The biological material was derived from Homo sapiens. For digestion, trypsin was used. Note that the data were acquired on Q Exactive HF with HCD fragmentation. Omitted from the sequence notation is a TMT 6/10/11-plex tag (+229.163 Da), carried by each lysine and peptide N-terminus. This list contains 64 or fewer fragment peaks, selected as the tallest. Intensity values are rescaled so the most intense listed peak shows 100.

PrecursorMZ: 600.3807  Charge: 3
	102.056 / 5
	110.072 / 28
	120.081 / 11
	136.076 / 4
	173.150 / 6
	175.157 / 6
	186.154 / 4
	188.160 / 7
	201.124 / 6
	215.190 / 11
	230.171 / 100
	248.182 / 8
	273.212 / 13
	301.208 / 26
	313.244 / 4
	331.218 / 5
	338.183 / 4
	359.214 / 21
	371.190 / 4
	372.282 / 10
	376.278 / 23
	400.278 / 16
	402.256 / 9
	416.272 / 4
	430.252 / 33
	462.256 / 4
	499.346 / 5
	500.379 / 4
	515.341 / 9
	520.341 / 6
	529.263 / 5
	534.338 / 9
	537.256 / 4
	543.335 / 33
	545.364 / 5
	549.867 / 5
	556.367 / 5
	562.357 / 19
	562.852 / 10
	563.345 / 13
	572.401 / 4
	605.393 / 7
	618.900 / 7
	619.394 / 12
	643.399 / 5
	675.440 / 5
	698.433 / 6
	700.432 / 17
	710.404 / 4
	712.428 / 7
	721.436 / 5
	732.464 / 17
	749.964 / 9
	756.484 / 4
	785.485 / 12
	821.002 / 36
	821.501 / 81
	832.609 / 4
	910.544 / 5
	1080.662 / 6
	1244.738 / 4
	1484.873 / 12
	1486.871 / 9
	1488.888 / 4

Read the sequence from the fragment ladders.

The precursor is at m/z 600.3807, its charge is 3+, and its neutral mass is 1798.120 Da.

y-ion series, C-terminus onward, starting at 19.018 (water plus a proton):
y1 376.278: +357.260 = K(+229.16)
y2 562.357: +186.079 = W
y3 675.440: +113.083 = L/I
y4 732.464: +57.024 = G
Delta mass, final y ion to intact peptide (MH+): 1066.66 = a gap (residues unknown)

b series | from N-terminus | start H+ (1.007):
b1 301.208: +300.201 = A with the terminal +229.16
b2 400.278: +99.070 = V
b3 563.345: +163.067 = Y
b4 710.404: +147.059 = F

Given the precursor mass, the b ion at 710.404 and the y ion at 732.464 break bonds that are 357.27 apart: K(+229.16)

Matched peptide: AVYFKGLWK. Calculated mass: 1798.111 Da. Telling L from I takes more than these masses.

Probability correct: 99%
Peak assignments:
  230.171 tag ion
  301.208 b1
  376.278 y1
  562.357 y2
  732.464 y4
  700.432 y7^2+
  400.278 b2
  563.345 b3
  273.212 a1
  619.394 b7^2+
  120.081 immonium F
  562.852 b6^2+
  372.282 a2
  749.964 y8^2+
  534.338 b5^2+
  618.900 y6^2+
  712.428 b8^2+
  675.440 y3
  545.364 y5^2+
  136.076 immonium Y
  710.404 b4